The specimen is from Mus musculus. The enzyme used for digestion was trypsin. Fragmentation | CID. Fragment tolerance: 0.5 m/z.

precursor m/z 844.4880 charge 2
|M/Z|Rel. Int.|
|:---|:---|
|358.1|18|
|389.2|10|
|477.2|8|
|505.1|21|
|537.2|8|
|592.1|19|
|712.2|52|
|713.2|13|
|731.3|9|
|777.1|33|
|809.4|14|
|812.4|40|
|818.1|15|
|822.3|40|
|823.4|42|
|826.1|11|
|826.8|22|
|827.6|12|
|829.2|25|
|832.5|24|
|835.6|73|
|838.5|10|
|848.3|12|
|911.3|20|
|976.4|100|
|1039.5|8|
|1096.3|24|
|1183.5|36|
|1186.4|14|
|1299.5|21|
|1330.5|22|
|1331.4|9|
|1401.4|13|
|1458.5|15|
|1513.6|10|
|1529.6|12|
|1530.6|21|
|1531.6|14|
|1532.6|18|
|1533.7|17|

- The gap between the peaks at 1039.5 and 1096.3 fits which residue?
  It works out to 56.8, which fits glycine (G) (residue mass 57.0).

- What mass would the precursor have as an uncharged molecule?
  Neutral mass: 1686.961 Da; formula: (m/z − 1.00728) × 2.

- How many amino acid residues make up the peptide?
  Its length is 14 residues.

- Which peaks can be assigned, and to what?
  389.2 y(3) | 712.2 y(6) | 911.3 y(8) | 1039.5 y(9) | 1096.3 y(10) | 1183.5 y(11) | 1330.5 y(12) | 358.1 b(2) | 505.1 b(3) | 592.1 b(4) | 777.1 b(6) | 848.3 b(7) | 976.4 b(8) | 537.2 b(9)^2 | 1186.4 b(10) | 1299.5 b(11) | 1513.6 b(13) | 822.3 y(7)-H2O | 477.2 a(3) | 835.6 prec-H2O^2 | 713.2 y(6) 13C | 1331.4 y(12) 13C

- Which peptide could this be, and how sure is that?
  [TMT6plex]-GAFSGQAQPLLTLR
Reliability: 99%

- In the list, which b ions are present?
  b2, b3, b4, b6, b7, b8, b9, b10, b11 and b13.